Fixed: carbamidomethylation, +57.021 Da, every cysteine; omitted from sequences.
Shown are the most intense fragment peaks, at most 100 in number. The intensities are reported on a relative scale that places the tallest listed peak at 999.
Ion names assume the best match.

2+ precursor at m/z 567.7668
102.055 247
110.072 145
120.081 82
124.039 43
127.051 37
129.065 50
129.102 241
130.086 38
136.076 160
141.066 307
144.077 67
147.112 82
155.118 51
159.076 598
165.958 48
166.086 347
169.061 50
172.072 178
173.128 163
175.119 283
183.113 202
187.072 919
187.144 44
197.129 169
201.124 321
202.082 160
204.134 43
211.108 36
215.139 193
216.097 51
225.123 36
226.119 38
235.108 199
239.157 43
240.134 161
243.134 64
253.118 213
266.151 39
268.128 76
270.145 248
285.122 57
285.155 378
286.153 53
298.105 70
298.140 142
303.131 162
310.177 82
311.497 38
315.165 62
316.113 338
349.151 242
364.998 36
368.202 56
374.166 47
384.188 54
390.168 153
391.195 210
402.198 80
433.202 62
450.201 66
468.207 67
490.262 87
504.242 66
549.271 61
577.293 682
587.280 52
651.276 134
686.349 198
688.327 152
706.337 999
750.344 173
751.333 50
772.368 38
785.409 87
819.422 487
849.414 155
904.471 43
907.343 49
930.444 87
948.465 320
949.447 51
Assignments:
ion	m/z
imm E	102.055
a2	159.076
b2-18	169.061
y1	175.119
b2	187.072
int. EI-28	215.139
int. EI-18	225.123
int. EI	243.134
y2-18	286.153
b3-18	298.105
b3	316.113
y3-17	374.166
y3	391.195
y4	490.262
y5	577.293
y6-18	688.327
y6	706.337
y7	819.422
y8-18	930.444
y8	948.465
Sequence: GEEIESVSER
Match probability: 0.99
Modified residues: none
Explained intensity: 46%
Backbone bonds with an ion: 7 of 9
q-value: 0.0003
Precursor neutral mass: 1133.519 Da

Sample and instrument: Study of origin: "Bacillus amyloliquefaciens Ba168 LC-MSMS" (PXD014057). The sample material stems from Bacillus amyloliquefaciens. Sample conditions: strain: Ba168 (CGMCC 6462); material: culture supernatant proteins; medium: inorganic nitrogen medium (glucose, ammonium sulfate); time: 72 h; extract: ammonium sulfate precipitate, tryptic digest. Proteins were subjected to digestion with trypsin. Run on Q Exactive.